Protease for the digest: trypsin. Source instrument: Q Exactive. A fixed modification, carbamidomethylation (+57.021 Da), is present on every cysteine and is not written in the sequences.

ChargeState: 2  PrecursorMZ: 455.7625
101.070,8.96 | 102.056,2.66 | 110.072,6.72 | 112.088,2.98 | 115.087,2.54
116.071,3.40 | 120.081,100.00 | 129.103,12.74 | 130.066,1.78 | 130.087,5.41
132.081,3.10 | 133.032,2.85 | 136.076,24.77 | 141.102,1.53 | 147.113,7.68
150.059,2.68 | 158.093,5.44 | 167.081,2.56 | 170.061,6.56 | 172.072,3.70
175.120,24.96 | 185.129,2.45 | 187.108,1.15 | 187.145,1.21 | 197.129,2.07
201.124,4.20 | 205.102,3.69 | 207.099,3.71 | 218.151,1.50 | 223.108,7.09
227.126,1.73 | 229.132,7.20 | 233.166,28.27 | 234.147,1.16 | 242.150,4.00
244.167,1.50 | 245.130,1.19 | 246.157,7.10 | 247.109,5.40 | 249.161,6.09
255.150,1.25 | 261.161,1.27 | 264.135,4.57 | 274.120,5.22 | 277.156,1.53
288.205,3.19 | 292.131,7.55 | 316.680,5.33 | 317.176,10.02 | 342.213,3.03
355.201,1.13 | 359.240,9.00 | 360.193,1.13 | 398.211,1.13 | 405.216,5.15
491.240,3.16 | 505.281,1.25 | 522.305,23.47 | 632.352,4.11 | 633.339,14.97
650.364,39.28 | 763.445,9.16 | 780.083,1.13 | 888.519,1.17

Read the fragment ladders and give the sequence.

The precursor at m/z 455.7625, charge 2+, has a neutral mass of 909.510 Da.

For the y series, read from the C-terminus and start from water plus a proton (19.018):
y1 175.120: +156.102 = R
y2 246.157: +71.037 = A
y3 359.240: +113.083 = L/I
y4 522.305: +163.065 = Y
y5 650.364: +128.059 = Q
y6 763.445: +113.081 = L/I
Interval from the last y ion to the full peptide (MH+): 147.07 = F

FLQYIAR, calculated mass 909.507 Da, is the peptide that was matched. Caveat: nothing in these steps tells L from I.

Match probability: 0.99
Fragment ions:
- y1, 175.120
- y2, 246.157
- y3, 359.240
- y4, 522.305
- y5, 650.364
- y6, 763.445
- b2, 261.161
- y1-NH3, 158.093
- y2-NH3, 229.132
- y3-NH3, 342.213
- y4-NH3, 505.281
- y5-NH3, 633.339
- a2, 233.166
- internal IA, 185.129
- internal LQ, 242.150
- internal YI-CO, 249.161
- internal QY-CO, 264.135
- internal YI, 277.156
- internal QY, 292.131
- internal LQY, 405.216
- imm Q, 101.070
- imm R-NH3, 112.088
- imm F, 120.081
- imm Y, 136.076